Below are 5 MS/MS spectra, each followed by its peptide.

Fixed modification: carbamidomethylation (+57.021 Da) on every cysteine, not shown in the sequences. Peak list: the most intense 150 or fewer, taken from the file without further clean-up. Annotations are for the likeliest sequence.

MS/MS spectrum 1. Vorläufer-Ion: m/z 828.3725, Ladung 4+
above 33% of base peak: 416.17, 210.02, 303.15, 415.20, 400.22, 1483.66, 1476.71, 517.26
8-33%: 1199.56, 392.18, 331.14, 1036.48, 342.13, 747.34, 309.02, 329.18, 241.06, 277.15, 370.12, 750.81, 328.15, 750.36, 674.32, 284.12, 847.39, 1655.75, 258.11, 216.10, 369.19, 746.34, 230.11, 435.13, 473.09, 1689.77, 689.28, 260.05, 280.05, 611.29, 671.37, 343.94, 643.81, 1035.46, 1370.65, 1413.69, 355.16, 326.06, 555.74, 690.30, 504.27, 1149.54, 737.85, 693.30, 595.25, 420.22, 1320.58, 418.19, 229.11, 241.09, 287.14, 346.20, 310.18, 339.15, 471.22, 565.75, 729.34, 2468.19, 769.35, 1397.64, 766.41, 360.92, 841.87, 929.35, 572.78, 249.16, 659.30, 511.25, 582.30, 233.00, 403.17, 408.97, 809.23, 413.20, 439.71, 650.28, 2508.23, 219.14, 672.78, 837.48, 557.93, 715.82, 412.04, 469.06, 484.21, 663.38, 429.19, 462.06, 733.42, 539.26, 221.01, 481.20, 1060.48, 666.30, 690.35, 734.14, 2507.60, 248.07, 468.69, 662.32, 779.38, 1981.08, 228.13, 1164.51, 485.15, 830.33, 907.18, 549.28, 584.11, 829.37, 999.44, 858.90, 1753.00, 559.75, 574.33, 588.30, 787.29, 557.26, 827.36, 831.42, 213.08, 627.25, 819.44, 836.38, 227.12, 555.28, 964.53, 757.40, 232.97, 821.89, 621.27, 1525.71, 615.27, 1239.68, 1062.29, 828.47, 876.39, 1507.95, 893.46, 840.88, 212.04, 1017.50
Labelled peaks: 303.15 -> y2+; 415.20 -> y7-H2O++; 471.22 -> b5+; 615.27 -> b7+; 659.30 -> y5+; 672.78 -> b13-NH3++; 729.34 -> b14-NH3++; 737.85 -> b14++; 746.34 -> y6+; 836.38 -> b16-H2O++; 847.39 -> y7+; 1035.46 -> y9+; 1164.51 -> y10+; 1689.77 -> b16+
Putative peptide: TSNPAGSWKDDTTLNTAQEEESTTSENLHF
P(correct): 90%
Mods: none | Elemental formula: C138H208N38O57 | Error: +1.9 ppm | From protein: Small ribosomal subunit protein mS23 (RSM25, P40496) | Stretches of unproven order: T1-A5, G6-S7, W8-L14, N15-T16, A17-E20, S22-T23, E26-L28, H29-F30

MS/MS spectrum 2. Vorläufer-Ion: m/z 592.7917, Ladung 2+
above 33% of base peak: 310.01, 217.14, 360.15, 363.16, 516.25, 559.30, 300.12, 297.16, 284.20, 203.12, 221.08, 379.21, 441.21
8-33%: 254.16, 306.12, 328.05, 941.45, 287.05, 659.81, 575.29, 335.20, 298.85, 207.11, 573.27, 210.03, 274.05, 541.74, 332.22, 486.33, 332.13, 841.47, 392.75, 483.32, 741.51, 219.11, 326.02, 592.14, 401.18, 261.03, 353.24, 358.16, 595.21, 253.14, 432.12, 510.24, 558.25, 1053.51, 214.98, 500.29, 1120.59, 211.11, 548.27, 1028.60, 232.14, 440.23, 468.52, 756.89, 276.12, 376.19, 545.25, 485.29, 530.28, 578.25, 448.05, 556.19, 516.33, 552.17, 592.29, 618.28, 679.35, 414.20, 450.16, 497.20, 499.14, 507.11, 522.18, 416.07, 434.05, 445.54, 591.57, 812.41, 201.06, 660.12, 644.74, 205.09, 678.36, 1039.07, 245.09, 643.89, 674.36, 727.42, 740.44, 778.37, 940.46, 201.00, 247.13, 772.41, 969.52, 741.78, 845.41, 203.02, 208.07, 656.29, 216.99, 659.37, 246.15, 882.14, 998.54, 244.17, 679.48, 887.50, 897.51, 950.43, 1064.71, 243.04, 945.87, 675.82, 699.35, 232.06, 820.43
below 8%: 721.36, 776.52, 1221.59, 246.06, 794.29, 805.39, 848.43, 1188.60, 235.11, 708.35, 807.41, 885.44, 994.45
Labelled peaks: 217.14 -> a2+; 232.14 -> y2+; 360.15 -> b3+; 379.21 -> y3+; 678.36 -> y6+; 807.41 -> y7-H2O+; 940.46 -> y8+
Putative peptide: MLDFLADFGR
P(correct): 90%
Mods: none | Elemental formula: C54H81N13O15S | Error: -0.6 ppm | From protein: Tyrosine--tRNA ligase, mitochondrial (MSY1, P48527) | Stretches of unproven order: M1-L2, L5-D7, G9-R10

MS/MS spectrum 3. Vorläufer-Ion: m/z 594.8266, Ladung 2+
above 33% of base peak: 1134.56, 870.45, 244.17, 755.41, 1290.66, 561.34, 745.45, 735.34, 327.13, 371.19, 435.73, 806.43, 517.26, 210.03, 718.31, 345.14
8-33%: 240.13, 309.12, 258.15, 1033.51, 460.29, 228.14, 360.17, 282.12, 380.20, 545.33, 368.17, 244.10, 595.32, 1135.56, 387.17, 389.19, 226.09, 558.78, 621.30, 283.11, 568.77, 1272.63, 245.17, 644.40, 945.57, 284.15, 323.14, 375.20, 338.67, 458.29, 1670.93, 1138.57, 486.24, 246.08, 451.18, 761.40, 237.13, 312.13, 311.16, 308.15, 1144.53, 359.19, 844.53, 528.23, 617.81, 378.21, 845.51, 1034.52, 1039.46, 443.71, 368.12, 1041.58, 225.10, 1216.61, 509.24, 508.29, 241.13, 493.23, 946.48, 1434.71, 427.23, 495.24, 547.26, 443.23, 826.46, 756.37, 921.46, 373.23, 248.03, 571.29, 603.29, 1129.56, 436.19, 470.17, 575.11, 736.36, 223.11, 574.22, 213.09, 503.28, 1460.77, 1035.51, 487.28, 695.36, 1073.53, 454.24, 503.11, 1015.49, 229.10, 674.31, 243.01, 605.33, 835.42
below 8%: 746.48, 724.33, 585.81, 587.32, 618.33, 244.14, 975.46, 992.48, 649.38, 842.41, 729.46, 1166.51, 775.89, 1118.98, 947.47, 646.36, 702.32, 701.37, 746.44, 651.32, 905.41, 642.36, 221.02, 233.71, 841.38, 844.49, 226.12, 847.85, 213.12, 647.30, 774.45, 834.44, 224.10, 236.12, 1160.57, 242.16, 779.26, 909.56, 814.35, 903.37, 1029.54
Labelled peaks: 226.09 -> b2-H2O+; 244.10 -> b2+; 244.17 -> y2+; 245.17 -> y2+ M+1; 327.13 -> b3-H2O+; 345.14 -> b3+; 373.23 -> y7++; 458.29 -> y4+; 528.23 -> b5-NH3+; 545.33 -> y5+; 644.40 -> y6+; 745.45 -> y7+; 844.53 -> y8+; 945.57 -> y9+; 1041.58 -> y10-H2O+
Putative peptide: ENTVTVSTLPK
P(correct): 99%
Mods: none | Elemental formula: C51H89N13O19 | Error: -0.9 ppm | From protein: Membrane-anchored lipid-binding protein LAM4 (LAM4, P38800) | Stretches of unproven order: E1-N2, T8-L9, P10-K11

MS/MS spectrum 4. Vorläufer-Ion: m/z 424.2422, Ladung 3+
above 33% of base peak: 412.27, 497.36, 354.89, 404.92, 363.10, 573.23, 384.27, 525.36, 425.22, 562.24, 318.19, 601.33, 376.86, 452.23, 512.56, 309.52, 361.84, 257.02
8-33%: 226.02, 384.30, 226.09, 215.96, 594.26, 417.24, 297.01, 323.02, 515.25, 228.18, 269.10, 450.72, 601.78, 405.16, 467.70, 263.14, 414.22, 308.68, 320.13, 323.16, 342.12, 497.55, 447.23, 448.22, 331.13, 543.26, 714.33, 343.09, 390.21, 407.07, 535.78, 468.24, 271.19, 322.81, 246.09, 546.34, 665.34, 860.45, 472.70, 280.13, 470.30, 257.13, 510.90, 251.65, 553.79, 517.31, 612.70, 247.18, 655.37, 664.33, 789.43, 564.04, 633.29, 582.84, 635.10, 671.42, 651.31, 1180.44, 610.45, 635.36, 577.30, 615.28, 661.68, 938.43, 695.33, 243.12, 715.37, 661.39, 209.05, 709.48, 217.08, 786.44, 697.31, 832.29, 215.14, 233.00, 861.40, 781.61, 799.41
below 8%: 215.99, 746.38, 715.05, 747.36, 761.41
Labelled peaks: 271.19 -> a3+; 412.27 -> b4+; 447.23 -> y4+; 525.36 -> b5+; 615.28 -> y6-H2O+; 633.29 -> y6+; 709.48 -> b7+; 746.38 -> y7+
Putative peptide: RAALILADNDAK
P(correct): 90%
Mods: none | Elemental formula: C54H95N17O18 | Error: +0.5 ppm | From protein: CDP-diacylglycerol--inositol 3-phosphatidyltransferase (PIS1, P06197) | Stretches of unproven order: R1-L4, N9-K12

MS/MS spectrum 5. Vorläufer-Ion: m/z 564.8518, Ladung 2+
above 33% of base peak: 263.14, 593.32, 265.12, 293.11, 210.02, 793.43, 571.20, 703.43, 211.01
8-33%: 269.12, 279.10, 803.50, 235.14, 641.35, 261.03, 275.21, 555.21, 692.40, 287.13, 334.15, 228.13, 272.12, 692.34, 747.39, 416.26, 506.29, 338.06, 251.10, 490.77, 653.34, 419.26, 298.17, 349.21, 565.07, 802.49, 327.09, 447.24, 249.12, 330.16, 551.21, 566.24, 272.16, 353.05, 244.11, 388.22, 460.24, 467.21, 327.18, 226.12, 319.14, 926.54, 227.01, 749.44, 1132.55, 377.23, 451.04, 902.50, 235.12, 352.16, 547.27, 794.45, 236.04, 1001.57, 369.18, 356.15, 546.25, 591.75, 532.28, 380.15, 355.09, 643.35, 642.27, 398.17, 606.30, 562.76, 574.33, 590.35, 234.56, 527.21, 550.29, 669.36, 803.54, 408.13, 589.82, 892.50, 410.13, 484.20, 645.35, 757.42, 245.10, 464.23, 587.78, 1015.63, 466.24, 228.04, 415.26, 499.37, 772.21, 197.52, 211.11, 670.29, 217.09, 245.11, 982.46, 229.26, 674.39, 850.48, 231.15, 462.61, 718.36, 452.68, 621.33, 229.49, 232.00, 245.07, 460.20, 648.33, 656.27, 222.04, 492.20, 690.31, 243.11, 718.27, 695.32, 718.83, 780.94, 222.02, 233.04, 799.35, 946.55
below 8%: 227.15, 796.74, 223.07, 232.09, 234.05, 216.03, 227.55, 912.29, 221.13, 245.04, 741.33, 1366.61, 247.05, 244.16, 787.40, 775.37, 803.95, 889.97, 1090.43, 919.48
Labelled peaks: 211.11 -> b2-NH3+; 228.13 -> b2+; 590.35 -> y5+; 703.43 -> y6+; 802.49 -> y7+; 1015.63 -> y9+
Putative peptide: LNVVLTTLQK
P(correct): 90%
Mods: none | Elemental formula: C51H93N13O15 | Error: -2.1 ppm | From protein: Protein MNE1 (MNE1, P24720) | Stretches of unproven order: T6-K10

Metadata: In terms of species, the sample is from Saccharomyces cerevisiae. Proteins were proteolysed with trypsin. Instrument for these spectra: impact II. Where isotope peaks gave a fragment's charge, it was converted to its singly charged m/z.